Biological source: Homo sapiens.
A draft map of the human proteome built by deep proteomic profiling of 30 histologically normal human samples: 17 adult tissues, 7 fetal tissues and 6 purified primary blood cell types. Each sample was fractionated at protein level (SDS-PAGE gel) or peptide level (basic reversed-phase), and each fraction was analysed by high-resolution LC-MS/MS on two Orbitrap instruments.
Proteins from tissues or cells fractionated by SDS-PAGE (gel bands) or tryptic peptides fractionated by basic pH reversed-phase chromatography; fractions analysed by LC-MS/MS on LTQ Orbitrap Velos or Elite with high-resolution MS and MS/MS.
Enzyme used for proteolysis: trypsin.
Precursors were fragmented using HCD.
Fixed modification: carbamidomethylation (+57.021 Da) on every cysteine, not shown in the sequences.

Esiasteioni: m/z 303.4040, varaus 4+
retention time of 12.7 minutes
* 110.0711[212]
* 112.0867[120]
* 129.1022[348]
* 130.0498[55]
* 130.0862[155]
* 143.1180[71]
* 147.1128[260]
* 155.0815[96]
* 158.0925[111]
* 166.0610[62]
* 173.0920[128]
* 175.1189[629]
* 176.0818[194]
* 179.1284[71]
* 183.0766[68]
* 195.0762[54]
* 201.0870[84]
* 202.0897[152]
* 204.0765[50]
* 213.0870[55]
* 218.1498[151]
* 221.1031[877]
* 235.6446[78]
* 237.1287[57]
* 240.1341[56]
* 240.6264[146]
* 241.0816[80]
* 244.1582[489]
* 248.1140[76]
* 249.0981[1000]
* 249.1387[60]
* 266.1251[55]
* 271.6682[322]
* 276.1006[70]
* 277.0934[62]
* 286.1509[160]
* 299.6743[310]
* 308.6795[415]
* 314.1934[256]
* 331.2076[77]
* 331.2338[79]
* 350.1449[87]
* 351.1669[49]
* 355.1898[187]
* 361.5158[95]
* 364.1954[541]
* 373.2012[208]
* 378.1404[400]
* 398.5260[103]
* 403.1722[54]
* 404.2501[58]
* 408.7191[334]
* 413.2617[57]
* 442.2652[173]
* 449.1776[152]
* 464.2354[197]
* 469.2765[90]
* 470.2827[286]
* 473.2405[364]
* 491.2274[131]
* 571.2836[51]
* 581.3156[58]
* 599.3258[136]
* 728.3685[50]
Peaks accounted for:
- 175.12: y1
- 244.16: y4++
- 308.68: y5++
- 373.20: y6++
- 249.14: y6+++
- 408.72: y7++
- 473.24: y8++
- 361.52: y9+++
- 266.13: b2
- 158.09: y1-NH3
- 314.19: y2-NH3
- 413.26: y3-NH3
- 470.28: y4-NH3
- 235.64: y4-NH3++
- 599.33: y5-NH3
- 299.67: y5-H2O++
- 728.37: y6-NH3
- 364.20: y6-H2O++
- 464.24: y8-H2O++
- 248.11: b2-H2O
- 249.10: b2-NH3
- 378.14: b3-NH3
- 449.18: b4-NH3
- 173.09: int EA-CO
- 183.08: int EA-H2O
- 201.09: int EA
- 110.07: imm. H
- 112.09: imm. R-NH3
Assignment: QHEAEEGVRR, probability 0.99
Modified residues: none
Molecular formula: C48H79N19O18
Monoisotopic mass: 1209.5850 Da
Error: +1.5 ppm
Intensity explained: 59%
Bond coverage: 7 of 9
Protein's organism: Homo sapiens